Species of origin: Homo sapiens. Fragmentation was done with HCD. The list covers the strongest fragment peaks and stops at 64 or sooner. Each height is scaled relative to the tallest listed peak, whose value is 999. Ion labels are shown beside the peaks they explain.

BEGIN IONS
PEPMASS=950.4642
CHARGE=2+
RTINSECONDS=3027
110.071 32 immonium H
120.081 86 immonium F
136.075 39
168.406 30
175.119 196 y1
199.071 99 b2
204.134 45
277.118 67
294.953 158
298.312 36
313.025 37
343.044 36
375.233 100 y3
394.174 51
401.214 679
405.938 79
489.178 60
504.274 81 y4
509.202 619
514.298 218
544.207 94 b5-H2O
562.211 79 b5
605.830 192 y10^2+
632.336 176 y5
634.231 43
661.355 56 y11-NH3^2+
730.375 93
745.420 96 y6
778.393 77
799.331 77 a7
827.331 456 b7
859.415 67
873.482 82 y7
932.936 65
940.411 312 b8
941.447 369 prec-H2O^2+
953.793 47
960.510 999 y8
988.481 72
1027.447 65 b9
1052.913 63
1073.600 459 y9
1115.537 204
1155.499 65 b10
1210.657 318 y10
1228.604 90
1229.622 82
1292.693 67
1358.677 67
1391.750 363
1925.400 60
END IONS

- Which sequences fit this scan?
  1) [-17.0265]-QSFSEQHISQLQESIR - very strong, 99%

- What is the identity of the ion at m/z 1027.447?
  It is b9 at m/z 1027.447: the first 9 residues (QSFSEQHIS), charge 1+.

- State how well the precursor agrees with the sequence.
  The error is +0.8 ppm relative to the theoretical m/z of 950.4634.